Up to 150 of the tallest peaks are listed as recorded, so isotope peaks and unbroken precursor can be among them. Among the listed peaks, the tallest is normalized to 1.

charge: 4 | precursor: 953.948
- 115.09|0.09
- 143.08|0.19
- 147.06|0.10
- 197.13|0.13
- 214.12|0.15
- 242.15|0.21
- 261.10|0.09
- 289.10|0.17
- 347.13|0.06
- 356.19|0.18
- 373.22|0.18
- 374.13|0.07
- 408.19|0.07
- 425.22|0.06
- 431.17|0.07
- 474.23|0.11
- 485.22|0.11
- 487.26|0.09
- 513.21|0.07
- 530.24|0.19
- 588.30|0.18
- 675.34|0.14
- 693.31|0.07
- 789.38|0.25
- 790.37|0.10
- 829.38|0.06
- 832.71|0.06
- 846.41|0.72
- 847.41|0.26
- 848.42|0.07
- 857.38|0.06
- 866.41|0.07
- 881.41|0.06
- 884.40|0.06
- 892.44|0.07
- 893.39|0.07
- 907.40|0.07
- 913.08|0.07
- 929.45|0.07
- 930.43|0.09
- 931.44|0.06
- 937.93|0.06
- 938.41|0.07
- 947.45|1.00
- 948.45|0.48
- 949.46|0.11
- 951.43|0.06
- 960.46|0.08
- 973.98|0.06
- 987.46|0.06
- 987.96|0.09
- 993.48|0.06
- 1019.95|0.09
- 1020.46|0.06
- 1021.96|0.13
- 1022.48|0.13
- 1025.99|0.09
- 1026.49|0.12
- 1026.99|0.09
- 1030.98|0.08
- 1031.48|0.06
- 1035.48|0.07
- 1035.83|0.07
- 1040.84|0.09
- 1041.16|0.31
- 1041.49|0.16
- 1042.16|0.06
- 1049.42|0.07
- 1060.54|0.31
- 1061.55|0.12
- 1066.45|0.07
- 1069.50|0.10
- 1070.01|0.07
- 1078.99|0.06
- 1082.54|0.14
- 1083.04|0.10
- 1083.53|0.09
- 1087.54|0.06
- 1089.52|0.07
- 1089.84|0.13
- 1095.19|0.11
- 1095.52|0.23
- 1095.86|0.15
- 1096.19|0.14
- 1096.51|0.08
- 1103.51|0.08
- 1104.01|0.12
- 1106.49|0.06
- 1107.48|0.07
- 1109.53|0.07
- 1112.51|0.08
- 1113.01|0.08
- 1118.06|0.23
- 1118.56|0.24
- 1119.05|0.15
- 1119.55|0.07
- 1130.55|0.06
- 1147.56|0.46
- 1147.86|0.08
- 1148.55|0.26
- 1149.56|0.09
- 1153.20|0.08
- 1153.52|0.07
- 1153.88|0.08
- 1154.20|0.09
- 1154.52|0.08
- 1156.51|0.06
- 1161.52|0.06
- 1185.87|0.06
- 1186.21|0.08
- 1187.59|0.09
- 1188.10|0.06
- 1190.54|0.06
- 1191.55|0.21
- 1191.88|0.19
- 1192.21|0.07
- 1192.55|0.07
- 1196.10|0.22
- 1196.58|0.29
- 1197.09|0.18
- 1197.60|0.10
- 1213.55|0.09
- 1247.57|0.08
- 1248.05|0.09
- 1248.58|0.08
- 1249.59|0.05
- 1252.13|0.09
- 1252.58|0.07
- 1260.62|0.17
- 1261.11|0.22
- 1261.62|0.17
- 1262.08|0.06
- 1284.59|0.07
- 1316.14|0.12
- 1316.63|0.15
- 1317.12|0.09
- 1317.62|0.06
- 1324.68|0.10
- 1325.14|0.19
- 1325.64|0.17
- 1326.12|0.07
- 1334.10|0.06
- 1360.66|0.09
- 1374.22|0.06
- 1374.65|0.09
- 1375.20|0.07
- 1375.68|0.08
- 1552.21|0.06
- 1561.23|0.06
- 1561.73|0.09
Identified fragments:
- y3+, 373.22
- y4+, 487.26
- y5+, 588.30
- y6+, 675.34
- y7+, 789.38
- y8+, 846.41
- y9+, 947.45
- y9++, 474.23
- y10+, 1060.54
- y11+, 1147.56
- y13+, 1360.66
- y18++, 960.46
- y19++, 1025.99
- y20++, 1082.54
- y21++, 1118.06
- y23++, 1196.10
- y24++, 1260.62
- y30+++, 1040.84
- y31+++, 1095.19
- y32+++, 1153.20
- b2+, 143.08
- b3+, 242.15
- b4+, 356.19
- b5+, 530.24
- b6+, 693.31
- b10+, 1066.45
- b35+++, 1213.55
- y8-NH3+, 829.38
- y9-H2O+, 929.45
- y9-NH3+, 930.43
- y11-NH3+, 1130.55
- y21-NH3++, 1109.53
- y23-NH3++, 1187.59
- y25-NH3++, 1316.14
- y30-NH3++, 1552.21
- b5-NH3+, 513.21
- b30-NH3++, 1561.23
- a2+, 115.09
- VN internal, 214.12
- NC(pam)-CO internal, 261.10
- NC(pam) internal, 289.10
- GSND internal, 374.13
- y8+ isotope, 847.41
- y8+ 2nd isotope, 848.42
- y9-NH3+ isotope, 931.44
- y9+ isotope, 948.45
- y9+ 2nd isotope, 949.46
- y19++ isotope, 1026.49
- y19++ 2nd isotope, 1026.99
- y10+ isotope, 1061.55
- y20++ isotope, 1083.04
- y31+++ isotope, 1095.52
- y31+++ 2nd isotope, 1095.86
- y31+++ 3rd isotope, 1096.19
- y21++ isotope, 1118.56
- y23-NH3++ isotope, 1188.10
- y25-NH3++ isotope, 1316.63
- b30-NH3++ isotope, 1561.73
Peptide call: AAVNC(pam)YGSNDVQEGVAIMHHEGVNVSITGNSTNPTR
Chance of being right: 85%
Could also be: something else (15%)
Backbone bonds with an ion: 23 of 35 | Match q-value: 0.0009 | Source protein: GGGtGRT protein (CPZ25_016665, A0A4V1GMD3) | Position in protein: 198-233 | Taxon: Eubacterium maltosivorans | Residues the ladder does not order: G7-D10, V11-Q12, G14-V15, H19-V23, N24-V25, P34-T35

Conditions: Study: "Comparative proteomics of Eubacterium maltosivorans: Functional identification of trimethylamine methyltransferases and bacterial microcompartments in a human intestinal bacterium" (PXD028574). Sample source (organism): Eubacterium maltosivorans. Conditions of this sample: material: cells; medium: basal medium with 2.5 g/L peptone and 2.5 g/L yeast extract; time: late exponential phase. Enzyme: trypsin. Mass spectrometer Orbitrap Exploris 480, fragmentation HCD.